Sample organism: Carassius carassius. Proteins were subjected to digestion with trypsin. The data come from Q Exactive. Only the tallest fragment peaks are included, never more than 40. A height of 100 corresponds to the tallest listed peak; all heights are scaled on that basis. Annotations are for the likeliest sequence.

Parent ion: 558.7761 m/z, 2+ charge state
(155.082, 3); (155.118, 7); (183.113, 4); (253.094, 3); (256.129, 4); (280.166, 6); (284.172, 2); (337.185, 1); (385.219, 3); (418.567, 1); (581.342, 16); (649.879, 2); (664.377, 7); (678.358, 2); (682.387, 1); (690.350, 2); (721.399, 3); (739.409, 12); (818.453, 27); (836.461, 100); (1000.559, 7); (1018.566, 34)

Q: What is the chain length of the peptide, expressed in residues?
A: The peptide has 10 residues.

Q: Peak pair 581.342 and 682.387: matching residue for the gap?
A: With a residue mass of 101.048, threonine (T) matches the gap of 101.045.

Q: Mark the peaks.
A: [(155.082, "int. PG"), (183.113, "b2-H3PO4"), (253.094, "a2"), (256.129, "int. PGT"), (280.166, "b3-H3PO4"), (284.172, "y2"), (337.185, "b4-H3PO4"), (385.219, "y3"), (581.342, "y5"), (664.377, "y6-H2O"), (682.387, "y6"), (721.399, "y7-H2O"), (739.409, "y7"), (818.453, "y8-H2O"), (836.461, "y8")]

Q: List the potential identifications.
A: S(+79.97)LPGTPVTHK (prob. 0.99)